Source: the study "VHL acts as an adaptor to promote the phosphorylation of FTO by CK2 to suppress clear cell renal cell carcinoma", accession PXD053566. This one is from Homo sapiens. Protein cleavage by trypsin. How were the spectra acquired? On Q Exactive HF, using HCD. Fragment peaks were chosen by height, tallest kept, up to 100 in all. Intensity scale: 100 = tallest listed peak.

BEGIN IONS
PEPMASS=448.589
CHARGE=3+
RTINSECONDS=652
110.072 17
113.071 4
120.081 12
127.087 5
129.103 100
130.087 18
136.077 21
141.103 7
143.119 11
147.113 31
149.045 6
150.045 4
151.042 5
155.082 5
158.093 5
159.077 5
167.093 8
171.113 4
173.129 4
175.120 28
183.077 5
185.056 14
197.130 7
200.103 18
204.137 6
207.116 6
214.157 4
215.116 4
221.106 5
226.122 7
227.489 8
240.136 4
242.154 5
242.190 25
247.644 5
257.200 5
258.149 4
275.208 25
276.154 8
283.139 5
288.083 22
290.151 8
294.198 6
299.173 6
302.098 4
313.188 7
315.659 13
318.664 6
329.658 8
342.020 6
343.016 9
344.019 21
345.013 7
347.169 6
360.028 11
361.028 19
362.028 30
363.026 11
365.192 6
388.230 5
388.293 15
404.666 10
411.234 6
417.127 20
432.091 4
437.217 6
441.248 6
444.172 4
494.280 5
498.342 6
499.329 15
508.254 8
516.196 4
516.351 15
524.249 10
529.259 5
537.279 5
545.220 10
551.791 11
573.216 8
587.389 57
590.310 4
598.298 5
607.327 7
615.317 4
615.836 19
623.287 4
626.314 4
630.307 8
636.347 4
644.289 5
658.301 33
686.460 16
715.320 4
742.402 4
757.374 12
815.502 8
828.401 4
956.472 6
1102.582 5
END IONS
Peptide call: LKDD(cam)EVAQLKK, likely / LKD(cam)DEVAQLKK, long shot
Same sequence; the site is what is uncertain.
Organism: Homo sapiens | Neutral mass: 1342.745 Da
Annotation, taking the likeliest candidate: 129.103 y1-18, 130.087 y1-17, 147.113 y1, 242.190 b2, 257.200 y2-18, 275.208 y2, 294.198 y5^2+, 299.173 internal VAQ, 313.188 internal AQL, 329.658 b5^2+, 388.293 y3, 417.127 internal DD(cam)E, 494.280 y8^2+, 498.342 y4-18, 499.329 y4-17, 516.196 internal DD(cam)EV, 516.351 y4, 529.259 b4, 545.220 internal KDD(cam)E, 551.791 y9^2+, 587.389 y5, 607.327 y10-17^2+, 615.836 y10^2+, 630.307 a5, 658.301 b5, 686.460 y6, 757.374 b6, 815.502 y7, 828.401 b7, 956.472 b8, 1102.582 y9